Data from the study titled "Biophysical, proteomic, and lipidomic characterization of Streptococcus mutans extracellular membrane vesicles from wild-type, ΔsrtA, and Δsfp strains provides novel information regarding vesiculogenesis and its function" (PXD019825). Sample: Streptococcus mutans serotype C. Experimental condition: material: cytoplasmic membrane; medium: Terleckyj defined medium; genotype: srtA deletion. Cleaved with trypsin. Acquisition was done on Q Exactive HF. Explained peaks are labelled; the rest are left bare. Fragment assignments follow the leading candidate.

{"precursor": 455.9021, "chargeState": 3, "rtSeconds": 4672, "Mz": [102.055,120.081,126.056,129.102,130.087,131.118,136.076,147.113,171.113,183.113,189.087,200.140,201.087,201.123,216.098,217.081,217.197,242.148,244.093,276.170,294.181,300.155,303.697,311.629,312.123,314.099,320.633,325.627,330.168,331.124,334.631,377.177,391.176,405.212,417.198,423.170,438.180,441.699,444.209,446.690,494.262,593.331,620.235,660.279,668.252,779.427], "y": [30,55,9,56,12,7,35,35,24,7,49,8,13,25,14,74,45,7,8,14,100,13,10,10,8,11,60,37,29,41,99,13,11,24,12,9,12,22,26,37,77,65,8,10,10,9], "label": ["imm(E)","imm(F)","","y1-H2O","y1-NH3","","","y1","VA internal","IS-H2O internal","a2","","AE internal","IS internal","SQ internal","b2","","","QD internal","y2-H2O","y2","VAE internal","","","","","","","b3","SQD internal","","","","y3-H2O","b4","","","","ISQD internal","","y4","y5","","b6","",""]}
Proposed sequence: SEISQDLVAEFK
Chance of being right: 0.99
Chemical formula: C60H96N14O22
Calculated monoisotopic mass: 1364.6824 Da
Share of listed intensity explained: 63%
Bond coverage: 8 of 11
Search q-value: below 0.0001
Neutral mass: 1364.684 Da
Order not shown by the fragments: S1-E2, Q5-D6, A9-E10